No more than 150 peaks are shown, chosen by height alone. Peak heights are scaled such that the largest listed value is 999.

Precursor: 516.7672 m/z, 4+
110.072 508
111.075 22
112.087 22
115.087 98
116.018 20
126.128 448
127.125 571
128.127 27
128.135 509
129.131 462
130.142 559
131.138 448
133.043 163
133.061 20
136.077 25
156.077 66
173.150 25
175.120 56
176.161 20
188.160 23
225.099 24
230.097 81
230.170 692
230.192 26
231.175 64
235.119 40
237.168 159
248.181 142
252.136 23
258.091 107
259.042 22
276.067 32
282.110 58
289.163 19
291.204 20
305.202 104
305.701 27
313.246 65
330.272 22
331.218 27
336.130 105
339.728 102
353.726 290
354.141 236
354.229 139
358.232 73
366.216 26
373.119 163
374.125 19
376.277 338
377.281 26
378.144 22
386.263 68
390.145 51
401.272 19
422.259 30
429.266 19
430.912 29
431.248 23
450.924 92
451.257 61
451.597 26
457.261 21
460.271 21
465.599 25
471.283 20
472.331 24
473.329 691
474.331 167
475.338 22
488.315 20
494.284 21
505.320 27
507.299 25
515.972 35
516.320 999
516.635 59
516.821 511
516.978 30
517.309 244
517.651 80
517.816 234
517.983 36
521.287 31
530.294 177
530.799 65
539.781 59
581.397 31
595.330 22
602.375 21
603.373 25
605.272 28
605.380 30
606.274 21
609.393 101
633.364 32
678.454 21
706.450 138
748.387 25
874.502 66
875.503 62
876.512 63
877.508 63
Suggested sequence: TDHPPGPK[TMT6plex]PC[Carbamidomethyl]DC[Carbamidomethyl]PK[TMT6plex]
Confidence: confident
Not ruled out: nothing close
Mass error: +3.0 ppm
Matched intensity: 58%
Backbone bonds with an ion: 7 of 13
Measured neutral mass: 2063.040 Da
Order not fixed by the main ion series: T1-H3, P4-G6, P7-K8, P9-C10
Identified fragments: 376.28 y1, 473.33 y2, 237.17 y2^2+, 633.36 y3, 748.39 y4, 354.14 b3, 605.27 b6, 530.29 b8^2+, 336.13 b3-H2O, 521.29 b8-H2O^2+, 252.14 int PPG, 373.12 int PC[Carbamidomethyl]D, 609.39 int PGPK[TMT6plex], 706.45 int PPGPK[TMT6plex], 110.07 imm(H), 133.04 imm(C(cam)), 230.17 intact tag, 126.13 reporter, 127.13 reporter, 128.13 reporter, 128.14 reporter, 129.13 reporter, 130.14 reporter, 131.14 reporter, 111.08 imm(H) iso1, 231.18 intact tag iso1, 374.13 int PC[Carbamidomethyl]D iso1, 377.28 y1 iso1, 474.33 y2 iso1, 475.34 y2 iso2, 530.80 b8^2+ iso1, 606.27 b6 iso1

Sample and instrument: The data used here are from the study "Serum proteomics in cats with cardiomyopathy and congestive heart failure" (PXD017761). Sample from Felis catus. Experimental condition: material: serum. Proteins were subjected to digestion with trypsin. Measured on Q Exactive.